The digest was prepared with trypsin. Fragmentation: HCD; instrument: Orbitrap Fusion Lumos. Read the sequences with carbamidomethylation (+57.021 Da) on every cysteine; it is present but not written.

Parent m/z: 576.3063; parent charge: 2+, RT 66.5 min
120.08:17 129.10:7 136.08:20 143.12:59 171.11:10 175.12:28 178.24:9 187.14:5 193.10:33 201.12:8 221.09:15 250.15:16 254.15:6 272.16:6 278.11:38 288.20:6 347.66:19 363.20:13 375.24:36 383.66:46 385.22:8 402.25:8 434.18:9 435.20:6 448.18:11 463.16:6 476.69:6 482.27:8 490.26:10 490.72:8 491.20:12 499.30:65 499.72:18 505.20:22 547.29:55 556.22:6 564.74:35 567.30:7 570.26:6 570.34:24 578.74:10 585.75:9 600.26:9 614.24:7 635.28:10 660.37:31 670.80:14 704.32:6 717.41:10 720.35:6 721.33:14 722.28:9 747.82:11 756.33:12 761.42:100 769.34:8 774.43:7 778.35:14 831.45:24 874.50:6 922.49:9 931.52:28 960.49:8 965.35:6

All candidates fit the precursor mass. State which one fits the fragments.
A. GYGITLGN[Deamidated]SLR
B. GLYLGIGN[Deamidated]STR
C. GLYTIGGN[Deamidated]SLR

Option A. The number of matched b and y ions is 11 for A, 3 for B and 6 for C.

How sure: very strong, 99%
Explained peaks:
imm Y	136.08
y1	175.12
a2	193.10
b2	221.09
int(GIT-H2O)	254.15
int(GIT)	272.16
b3	278.11
y2	288.20
y3	375.24
y4	490.26
y5	547.29
parent-H2O^2+	567.30
y6	660.37
y7	761.42
y8	874.50
y9	931.52